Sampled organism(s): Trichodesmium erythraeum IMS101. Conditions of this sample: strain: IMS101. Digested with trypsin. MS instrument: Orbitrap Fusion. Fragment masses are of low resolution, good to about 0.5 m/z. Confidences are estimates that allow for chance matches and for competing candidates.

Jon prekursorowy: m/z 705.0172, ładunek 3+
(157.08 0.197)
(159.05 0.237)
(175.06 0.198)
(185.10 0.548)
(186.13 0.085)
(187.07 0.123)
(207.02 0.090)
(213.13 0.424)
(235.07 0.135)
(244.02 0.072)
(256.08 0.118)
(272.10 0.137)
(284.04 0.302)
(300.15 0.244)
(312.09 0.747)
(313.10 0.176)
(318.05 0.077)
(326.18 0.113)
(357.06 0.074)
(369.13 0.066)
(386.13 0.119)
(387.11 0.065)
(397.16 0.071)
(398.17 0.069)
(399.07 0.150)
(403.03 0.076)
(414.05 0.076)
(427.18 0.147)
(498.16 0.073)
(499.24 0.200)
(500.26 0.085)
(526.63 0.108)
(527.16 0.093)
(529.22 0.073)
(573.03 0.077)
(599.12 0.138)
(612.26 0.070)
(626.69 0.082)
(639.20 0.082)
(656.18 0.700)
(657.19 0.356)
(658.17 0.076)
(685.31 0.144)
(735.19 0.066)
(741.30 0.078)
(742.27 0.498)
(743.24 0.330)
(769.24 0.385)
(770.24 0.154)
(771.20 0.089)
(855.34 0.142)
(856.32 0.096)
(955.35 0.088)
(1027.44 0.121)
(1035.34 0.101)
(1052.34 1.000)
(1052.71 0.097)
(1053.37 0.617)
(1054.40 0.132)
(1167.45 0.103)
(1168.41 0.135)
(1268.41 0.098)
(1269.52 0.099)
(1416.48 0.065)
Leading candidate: LVLADVSFTDPWIGGDDHR, high, 99%
Modifications: none
Calculated mass: 2112.0276 Da
Precursor mass error: +1.0 ppm
Share of listed intensity explained: 54%
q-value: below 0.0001
Protein match: Surface antigen (D15) (Tery_4653, Q10VV1)
Protein positions: 689-707
Order not shown by the fragments: L1-V2, D5-F8, G15-D16
Peak assignments:
y1-H2O or y2(2+): 157.08
immonium W: 159.05
y1: 175.06
a2: 185.10
b2: 213.13
y5(2+): 300.15
y2: 312.09
b3: 326.18
a4: 369.13
b4: 397.16
y3: 427.18
y9(2+): 526.63
y15(3+): 573.03
y5: 599.12
y6-NH3: 639.20
y6: 656.18
y6+i: 657.19
y7: 769.24
y7+i: 770.24
y8: 955.35
y9-NH3: 1035.34
y9: 1052.34
y10: 1167.45
y11: 1268.41